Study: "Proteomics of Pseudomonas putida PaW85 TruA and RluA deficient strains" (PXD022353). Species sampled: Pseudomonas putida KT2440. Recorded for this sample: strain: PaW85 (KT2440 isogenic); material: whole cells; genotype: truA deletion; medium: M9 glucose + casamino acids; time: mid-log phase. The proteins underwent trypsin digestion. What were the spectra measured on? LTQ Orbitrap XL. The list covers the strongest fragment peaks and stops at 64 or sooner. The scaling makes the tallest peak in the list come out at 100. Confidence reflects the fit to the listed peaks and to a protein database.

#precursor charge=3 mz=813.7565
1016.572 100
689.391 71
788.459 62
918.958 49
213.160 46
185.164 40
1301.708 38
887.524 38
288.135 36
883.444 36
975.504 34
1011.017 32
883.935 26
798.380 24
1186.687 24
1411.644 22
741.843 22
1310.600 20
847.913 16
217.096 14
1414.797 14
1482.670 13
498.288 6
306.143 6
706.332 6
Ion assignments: {"y12": 1310.600, "y13 +T": 1411.644, "y13^2+": 706.332, "y14 +A": 1482.670, "y14^2+": 741.843, "y15^2+ +L": 798.380, "y16^2+ +V": 847.913, "y17^2+ +A": 883.444, "y18^2+ +A": 918.958, "y19^2+ +L": 975.504, "y20^2+ +A": 1011.017, "b3 +FSA": 306.143, "b13": 1186.687, "b2-18": 217.096, "b3-18": 288.135}
Call: FSALALAAVLATGC(cam)SSVSKETEAR
Est. probability: 90%
Mass error: +0.1 ppm | Intensity explained: 45% | Protein: Major outer membrane lipoprotein (oprI, Q88KG8) | Residues: 7-30 | Taxon: Pseudomonas putida
Probably mixed in: LVLDGIEVVGSLVGTR, 2+, precursor 813.97. Ions: b2 213.160, b5 498.288, y7 689.391, y8 788.459, y9 887.524, y10 1016.572, y13 1301.708